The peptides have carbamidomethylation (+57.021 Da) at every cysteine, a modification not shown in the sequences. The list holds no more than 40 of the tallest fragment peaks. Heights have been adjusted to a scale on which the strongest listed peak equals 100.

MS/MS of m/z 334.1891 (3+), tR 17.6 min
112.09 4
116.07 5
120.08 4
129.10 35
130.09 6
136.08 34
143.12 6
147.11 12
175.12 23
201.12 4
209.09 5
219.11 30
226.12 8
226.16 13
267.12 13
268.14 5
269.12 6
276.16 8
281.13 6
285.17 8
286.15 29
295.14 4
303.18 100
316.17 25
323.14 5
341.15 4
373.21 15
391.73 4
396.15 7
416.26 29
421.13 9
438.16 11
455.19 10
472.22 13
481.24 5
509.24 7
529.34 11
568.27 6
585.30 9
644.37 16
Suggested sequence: NNKDLIQR
Est. probability: 99%
Alternatives: n/a
Formula: C41H73N15O14
Calculated monoisotopic mass: 999.5461 Da
Observed mass: 999.545 Da
Order not fixed by the main ion series: N1-K3
Identified fragments: 112.09 (immonium R-NH3), 175.12 (y1), 285.17 (y2-H2O), 286.15 (y2-NH3), 303.18 (y2), 416.26 (y3), 455.19 (b4-NH3), 472.22 (b4), 529.34 (y4), 568.27 (b5-NH3), 585.30 (b5), 644.37 (y5)

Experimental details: The analysed material came from Clostridioides difficile 630. Sample details: strain: 630; material: spores; extract: total spore proteins, urea 8 M. Proteins were digested with trypsin. Which instrument and fragmentation? Q Exactive HF and HCD.